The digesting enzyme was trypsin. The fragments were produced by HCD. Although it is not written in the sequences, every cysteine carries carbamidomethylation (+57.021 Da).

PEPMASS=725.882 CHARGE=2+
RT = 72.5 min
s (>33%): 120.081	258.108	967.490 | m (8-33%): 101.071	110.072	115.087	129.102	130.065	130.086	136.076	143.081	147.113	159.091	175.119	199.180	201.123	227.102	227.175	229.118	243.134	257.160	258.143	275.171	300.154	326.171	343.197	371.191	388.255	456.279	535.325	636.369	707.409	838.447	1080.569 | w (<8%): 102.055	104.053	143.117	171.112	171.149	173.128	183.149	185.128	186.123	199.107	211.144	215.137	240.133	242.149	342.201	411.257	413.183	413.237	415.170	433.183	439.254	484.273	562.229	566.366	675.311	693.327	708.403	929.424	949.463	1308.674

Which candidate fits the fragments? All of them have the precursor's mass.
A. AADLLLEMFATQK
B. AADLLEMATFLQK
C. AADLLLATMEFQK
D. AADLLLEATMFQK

Which one? B, AADLLEMATFLQK.

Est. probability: 99%
Peak identities: imm. Q = 101.071, imm. E = 102.055, imm. M = 104.053, a2 = 115.087, imm. F = 120.081, y1-18 = 129.102, y1-17 = 130.086, b2 = 143.081, y1 = 147.113, internal-LL-28 = 199.180, internal-DL-28 = 201.123, internal-LE-28 = 215.137, internal-LL = 227.175, internal-DL = 229.118, internal-LQ = 242.149, internal-LE = 243.134, y2-18 = 257.160, b3 = 258.108, y2-17 = 258.143, y2 = 275.171, internal-ADL = 300.154, internal-DLL = 342.201, a4 = 343.197, b4 = 371.191, y3 = 388.255, internal-ADLL = 413.237, a5 = 456.279, b5 = 484.273, y4 = 535.325, y5 = 636.369, y6 = 707.409, y7 = 838.447, y8 = 967.490, y9 = 1080.569, y11 = 1308.674